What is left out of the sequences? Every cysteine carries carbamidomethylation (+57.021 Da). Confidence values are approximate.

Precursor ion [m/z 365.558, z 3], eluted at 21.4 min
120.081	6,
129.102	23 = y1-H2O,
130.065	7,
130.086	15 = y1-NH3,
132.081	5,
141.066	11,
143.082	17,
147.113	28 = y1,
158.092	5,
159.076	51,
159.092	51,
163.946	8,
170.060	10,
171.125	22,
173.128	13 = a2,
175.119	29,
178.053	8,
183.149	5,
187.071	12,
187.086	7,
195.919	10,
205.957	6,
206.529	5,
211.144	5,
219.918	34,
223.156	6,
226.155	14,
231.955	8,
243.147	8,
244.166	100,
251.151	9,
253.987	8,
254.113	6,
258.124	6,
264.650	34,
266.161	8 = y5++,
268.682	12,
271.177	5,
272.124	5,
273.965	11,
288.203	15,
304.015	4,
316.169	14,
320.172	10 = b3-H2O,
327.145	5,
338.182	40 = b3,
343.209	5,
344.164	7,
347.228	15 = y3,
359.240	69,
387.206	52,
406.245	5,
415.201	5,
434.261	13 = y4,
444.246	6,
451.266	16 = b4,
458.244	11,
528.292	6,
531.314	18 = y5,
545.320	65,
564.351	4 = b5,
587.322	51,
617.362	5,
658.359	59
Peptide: SIHILPSSIK
Confidence in the match: 99%
Modifications: none
Elemental formula: C50H87N13O14
Calculated monoisotopic mass: 1093.6495 Da
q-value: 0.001
Protein match: Leucine-rich repeat protein SHOC-2 (SHOC2, Q9UQ13)
Taxon: Homo sapiens
Neutral mass: 1093.652 Da

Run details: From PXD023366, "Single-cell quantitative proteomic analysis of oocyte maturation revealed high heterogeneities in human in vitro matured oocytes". The sample derives from Homo sapiens. Recorded for this sample: material: oocyte (single cell); time: metaphase II; treatment: in vitro maturation. Protease used: trypsin. Which instrument and fragmentation? Q Exactive HF and HCD.